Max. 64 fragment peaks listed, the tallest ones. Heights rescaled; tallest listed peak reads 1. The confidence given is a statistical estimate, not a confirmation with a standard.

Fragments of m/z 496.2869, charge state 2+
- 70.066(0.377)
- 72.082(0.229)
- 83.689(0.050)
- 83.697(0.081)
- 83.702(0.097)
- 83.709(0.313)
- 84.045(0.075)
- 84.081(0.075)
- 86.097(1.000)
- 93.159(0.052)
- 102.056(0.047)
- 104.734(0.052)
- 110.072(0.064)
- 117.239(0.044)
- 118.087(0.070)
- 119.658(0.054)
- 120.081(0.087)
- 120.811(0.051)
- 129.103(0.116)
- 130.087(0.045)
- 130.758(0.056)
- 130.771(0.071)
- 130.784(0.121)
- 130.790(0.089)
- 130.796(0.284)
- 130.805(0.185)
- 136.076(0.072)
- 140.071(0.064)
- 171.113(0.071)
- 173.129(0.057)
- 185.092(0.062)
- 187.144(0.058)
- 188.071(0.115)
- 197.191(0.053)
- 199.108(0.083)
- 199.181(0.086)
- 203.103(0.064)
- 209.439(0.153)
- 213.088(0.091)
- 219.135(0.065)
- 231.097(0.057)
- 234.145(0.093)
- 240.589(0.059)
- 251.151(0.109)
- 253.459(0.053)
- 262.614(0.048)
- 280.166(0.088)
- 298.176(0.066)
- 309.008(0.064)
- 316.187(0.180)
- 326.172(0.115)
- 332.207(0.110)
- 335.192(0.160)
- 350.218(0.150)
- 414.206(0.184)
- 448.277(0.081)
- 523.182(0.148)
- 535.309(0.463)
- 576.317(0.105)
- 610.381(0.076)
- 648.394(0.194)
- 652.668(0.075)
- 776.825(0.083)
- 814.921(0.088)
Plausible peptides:
* ETLLSLTSK (confident)
Modifications: none
Elemental formula: C43H78N10O16
Bond coverage: 6 of 8
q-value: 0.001
Organism: Homo sapiens
Order taken from the database: E1-T2, S8-K9
Annotated peaks:
ion	m/z
imm. E-H2O	84.045
imm. K-NH3	84.081
imm. L/I	86.097
a(1)	102.056
y(1)-H2O	129.103
y(1)-NH3	130.087
a(2)	203.103
b(2)-H2O	213.088
b(2)	231.097
y(2)	234.145
a(3)	316.187
b(3)-H2O	326.172
y(3)	335.192
y(4)	448.277
y(5)	535.309
y(6)	648.394

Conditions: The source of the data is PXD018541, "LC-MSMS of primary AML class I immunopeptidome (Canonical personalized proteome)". The sample under study is from Homo sapiens. Enzyme: none (no digestion step). Data were collected on Q Exactive HF.